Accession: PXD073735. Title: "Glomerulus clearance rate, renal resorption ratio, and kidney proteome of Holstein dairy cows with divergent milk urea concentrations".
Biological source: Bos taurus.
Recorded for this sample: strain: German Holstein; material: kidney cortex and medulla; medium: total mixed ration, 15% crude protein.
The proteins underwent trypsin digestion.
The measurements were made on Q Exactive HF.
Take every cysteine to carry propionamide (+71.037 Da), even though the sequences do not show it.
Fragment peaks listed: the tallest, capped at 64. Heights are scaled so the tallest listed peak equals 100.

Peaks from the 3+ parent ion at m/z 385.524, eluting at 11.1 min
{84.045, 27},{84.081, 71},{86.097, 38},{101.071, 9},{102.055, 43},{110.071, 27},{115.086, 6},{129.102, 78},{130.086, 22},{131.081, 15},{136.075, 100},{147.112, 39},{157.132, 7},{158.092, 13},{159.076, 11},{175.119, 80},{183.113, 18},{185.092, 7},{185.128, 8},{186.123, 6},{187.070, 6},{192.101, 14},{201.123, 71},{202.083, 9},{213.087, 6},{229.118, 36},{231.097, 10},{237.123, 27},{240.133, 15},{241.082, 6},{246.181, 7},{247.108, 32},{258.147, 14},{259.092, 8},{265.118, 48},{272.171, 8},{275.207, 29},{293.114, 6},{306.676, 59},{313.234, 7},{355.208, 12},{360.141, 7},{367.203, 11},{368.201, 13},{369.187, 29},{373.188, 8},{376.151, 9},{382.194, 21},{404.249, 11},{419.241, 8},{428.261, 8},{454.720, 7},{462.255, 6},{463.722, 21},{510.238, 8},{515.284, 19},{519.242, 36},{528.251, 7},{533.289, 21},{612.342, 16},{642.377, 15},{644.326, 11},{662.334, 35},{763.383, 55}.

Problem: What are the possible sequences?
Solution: {"VEYTEEEKK": "very strong"}

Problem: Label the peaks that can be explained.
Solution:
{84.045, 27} [immonium E-H2O],{84.081, 71} [immonium K-NH3],{86.097, 38} [?],{101.071, 9} [?],{102.055, 43} [immonium E],{110.071, 27} [?],{115.086, 6} [?],{129.102, 78} [y1-H2O],{130.086, 22} [y1-NH3],{131.081, 15} [?],{136.075, 100} [immonium Y],{147.112, 39} [y1],{157.132, 7} [?],{158.092, 13} [?],{159.076, 11} [?],{175.119, 80} [?],{183.113, 18} [?],{185.092, 7} [?],{185.128, 8} [?],{186.123, 6} [?],{187.070, 6} [?],{192.101, 14} [?],{201.123, 71} [a2],{202.083, 9} [?],{213.087, 6} [?],{229.118, 36} [b2],{231.097, 10} [?],{237.123, 27} [?],{240.133, 15} [?],{241.082, 6} [?],{246.181, 7} [?],{247.108, 32} [?],{258.147, 14} [y4-H2O^2+],{259.092, 8} [?],{265.118, 48} [?],{272.171, 8} [?],{275.207, 29} [y2],{293.114, 6} [?],{306.676, 59} [?],{313.234, 7} [?],{355.208, 12} [?],{360.141, 7} [internal-TEE],{367.203, 11} [?],{368.201, 13} [?],{369.187, 29} [?],{373.188, 8} [y6-H2O^2+],{376.151, 9} [?],{382.194, 21} [y6^2+],{404.249, 11} [y3],{419.241, 8} [?],{428.261, 8} [?],{454.720, 7} [y7-H2O^2+],{462.255, 6} [?],{463.722, 21} [y7^2+],{510.238, 8} [?],{515.284, 19} [y4-H2O],{519.242, 36} [y8-H2O^2+],{528.251, 7} [y8^2+],{533.289, 21} [y4],{612.342, 16} [?],{642.377, 15} [?],{644.326, 11} [y5-H2O],{662.334, 35} [y5],{763.383, 55} [y6].

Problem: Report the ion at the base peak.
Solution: m/z 136.075 corresponds to immonium Y, i.e. the immonium ion of tyrosine.

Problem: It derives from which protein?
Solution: Phenylalanine-4-hydroxylase (PAH, Q2KIH7), residues 176 to 184.

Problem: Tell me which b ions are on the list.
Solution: b2.

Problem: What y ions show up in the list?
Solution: y1, y2, y3, y4, y5, y6, y7 and y8.